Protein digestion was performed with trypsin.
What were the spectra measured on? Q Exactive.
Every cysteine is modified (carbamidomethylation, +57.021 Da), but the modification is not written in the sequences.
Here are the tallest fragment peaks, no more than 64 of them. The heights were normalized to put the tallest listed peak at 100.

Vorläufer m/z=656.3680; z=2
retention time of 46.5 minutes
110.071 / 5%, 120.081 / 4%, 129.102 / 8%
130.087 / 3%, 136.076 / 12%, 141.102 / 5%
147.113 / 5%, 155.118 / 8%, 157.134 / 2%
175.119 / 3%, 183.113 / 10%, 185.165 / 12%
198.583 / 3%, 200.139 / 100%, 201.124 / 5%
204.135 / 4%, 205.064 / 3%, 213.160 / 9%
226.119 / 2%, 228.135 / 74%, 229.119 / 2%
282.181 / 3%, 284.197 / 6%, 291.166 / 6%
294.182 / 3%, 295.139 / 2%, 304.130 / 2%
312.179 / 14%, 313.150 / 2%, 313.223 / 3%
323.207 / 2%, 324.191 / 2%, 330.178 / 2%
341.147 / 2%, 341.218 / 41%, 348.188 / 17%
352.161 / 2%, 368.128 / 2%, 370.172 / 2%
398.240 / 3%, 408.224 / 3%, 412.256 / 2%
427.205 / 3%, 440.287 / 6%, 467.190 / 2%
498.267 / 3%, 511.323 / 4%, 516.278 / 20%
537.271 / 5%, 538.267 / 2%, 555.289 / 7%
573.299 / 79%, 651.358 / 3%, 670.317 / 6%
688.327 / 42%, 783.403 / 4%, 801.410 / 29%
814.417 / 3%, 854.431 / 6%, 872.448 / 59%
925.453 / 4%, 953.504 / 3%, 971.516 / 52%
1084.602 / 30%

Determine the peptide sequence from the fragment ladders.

The precursor is at m/z 656.3680, its charge is 2+, and its neutral mass is 1310.721 Da.

y series, read from the C-terminus, starting from water plus a proton (19.018):
y1 147.113: +128.095 = K
y2 204.135: +57.022 = G
y3 291.166: +87.031 = S
y4 348.188: +57.022 = G
y6 516.278: +168.090 = a gap that fits A + P (order open)
y7 573.299: +57.021 = G
y8 688.327: +115.028 = D
y9 801.410: +113.083 = L/I
y10 872.448: +71.038 = A
y11 971.516: +99.068 = V
y12 1084.602: +113.086 = L/I
From the last y ion to the intact peptide (MH+): 227.13 = a gap that fits A + R, or L/I + N, or Q + V (order open)

The b ladder begins at 1.007 (a proton) and is read from the N-terminus:
b2 228.135: +227.128 = a gap that fits A + R, or L/I + N, or Q + V (order open)
b3 341.218: +113.083 = L/I
b4 440.287: +99.069 = V
b5 511.323: +71.036 = A

Combined: <227.128>LVALDG<168.090>GSGK. These steps give only the mass of each gap. Leu and Ile weigh the same, so both are written L.

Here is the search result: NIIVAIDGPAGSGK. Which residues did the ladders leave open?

227.128 = NI (calculated 227.127)
168.090 = PA (calculated 168.090)
Total: 1310.719 Da calculated, 1310.721 Da from the precursor.

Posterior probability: 99%
Assigned peaks: y1 +K 147.11, y2 +G 204.14, y3 +S 291.17, y4 +G 348.19, y6 +PA 516.28, y7 +G 573.30, y8 +D 688.33, y9 +I 801.41, y10 +A 872.45, y11 +V 971.52, y12 +I 1084.60, b2 +NI 228.14, b3 +I 341.22, b4 +V 440.29, b5 +A 511.32, y1-H2O 129.10, y1-NH3 130.09, y4-H2O 330.18, y6-H2O 498.27, y7-H2O 555.29, y8-H2O 670.32, y9-H2O 783.40, y10-H2O 854.43, y11-H2O 953.50, b3-H2O 323.21, b3-NH3 324.19, a2 200.14, a3 313.22, int(IV-CO) 185.17, int(ID-CO) 201.12, int(IV) 213.16, int(GPA) 226.12, int(ID) 229.12, int(IVA) 284.20, int(PAGS) 313.15, int(DGPA) 341.15, int(PAGSG) 370.17